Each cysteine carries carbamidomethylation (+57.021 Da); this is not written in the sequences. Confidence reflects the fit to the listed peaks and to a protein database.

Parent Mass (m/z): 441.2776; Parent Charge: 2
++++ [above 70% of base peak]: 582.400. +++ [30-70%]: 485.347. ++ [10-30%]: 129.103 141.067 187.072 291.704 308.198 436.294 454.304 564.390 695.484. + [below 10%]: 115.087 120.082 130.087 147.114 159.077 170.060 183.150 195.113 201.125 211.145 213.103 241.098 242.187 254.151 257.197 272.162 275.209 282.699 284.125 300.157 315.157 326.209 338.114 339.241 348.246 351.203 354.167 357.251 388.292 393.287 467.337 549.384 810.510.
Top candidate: ADLPPIKK [confident]
Mods: none; Formula: C41H72N10O11; Bond coverage: 7 of 7; Organism: Homo sapiens; Measured neutral mass: 880.541 Da; Order taken from the database: none
Peaks accounted for:
129.10 y1-H2O
130.09 y1-NH3
147.11 y1
159.08 a2
183.15 LP-CO internal
187.07 b2
195.11 PP internal
211.15 LP internal
242.19 IK internal
257.20 y2-H2O
272.16 a3
275.21 y2
291.70 y5(2+)
300.16 b3
308.20 LPP internal
339.24 PIK internal
348.25 y6(2+)
388.29 y3
436.29 PPIK internal
467.34 y4-H2O
485.35 y4
582.40 y5
695.48 y6
810.51 y7

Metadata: Material from Homo sapiens was analysed. How were the ions fragmented? By HCD.